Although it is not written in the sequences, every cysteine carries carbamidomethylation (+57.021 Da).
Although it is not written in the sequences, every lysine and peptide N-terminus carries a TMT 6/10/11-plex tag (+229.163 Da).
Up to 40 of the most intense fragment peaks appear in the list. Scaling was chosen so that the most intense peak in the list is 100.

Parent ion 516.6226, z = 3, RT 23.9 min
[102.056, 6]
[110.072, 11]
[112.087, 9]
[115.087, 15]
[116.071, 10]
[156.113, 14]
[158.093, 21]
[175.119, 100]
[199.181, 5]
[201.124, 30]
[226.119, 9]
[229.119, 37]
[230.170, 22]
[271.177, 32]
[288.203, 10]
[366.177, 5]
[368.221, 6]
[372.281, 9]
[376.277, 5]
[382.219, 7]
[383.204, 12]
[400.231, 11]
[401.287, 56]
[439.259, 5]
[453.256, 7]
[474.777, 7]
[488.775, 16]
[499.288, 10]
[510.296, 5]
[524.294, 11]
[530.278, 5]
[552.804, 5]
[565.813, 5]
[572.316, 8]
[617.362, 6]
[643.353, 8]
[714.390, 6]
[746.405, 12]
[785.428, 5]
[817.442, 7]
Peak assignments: y1 +R at 175.119 | y3 +PQ at 400.231 | y5 +AT at 572.316 | y6 +A at 643.353 | y7 +A at 714.390 | y8 +A at 785.428 | b4++ at 382.219 | b6++ +AA at 453.256 | b7++ +A at 488.775 | b8++ +A at 524.294 | y1-NH3 at 158.093 | y3-NH3 at 383.204 | b3-NH3 at 617.362 | b4-NH3 at 746.405 | b5-NH3 at 817.442 | b9-H2O++ at 565.813 | int. PQ at 226.119 | E immonium at 102.056 | R-NH3 immonium at 112.087 | intact tag at 230.170
Peptide: FRTEAAAATPQR
Match confidence: high, 99%
Chemical formula: C64[13C]4H111N20[15N]O20; Monoisotopic mass: 1546.8419 Da; Explained intensity: 50%; Bonds covered: 7 of 11

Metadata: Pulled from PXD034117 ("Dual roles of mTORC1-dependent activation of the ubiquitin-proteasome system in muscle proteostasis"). This sample is of Mus musculus origin. Sample conditions: material: skeletal muscle. For digestion, trypsin was used. Analysis was carried out on Q Exactive HF.